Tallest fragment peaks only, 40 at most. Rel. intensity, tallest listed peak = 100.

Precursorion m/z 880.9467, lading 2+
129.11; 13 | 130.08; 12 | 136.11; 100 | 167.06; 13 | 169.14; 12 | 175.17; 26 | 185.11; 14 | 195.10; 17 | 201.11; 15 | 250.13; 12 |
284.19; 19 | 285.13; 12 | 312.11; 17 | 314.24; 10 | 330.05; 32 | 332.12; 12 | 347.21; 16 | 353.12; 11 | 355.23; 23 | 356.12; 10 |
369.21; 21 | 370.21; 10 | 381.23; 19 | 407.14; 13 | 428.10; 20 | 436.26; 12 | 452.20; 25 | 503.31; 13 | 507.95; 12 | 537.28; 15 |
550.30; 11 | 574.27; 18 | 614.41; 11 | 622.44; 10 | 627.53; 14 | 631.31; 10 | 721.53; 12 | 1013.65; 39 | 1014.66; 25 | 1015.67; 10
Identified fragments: nothing assigned
Proposed peptide: unassigned
Measured neutral mass: 1759.879 Da

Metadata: The sample comes from Mus musculus. Mass spectrometer used: Orbitrap Fusion Lumos. Fragment masses are of low resolution, good to about 0.5 m/z.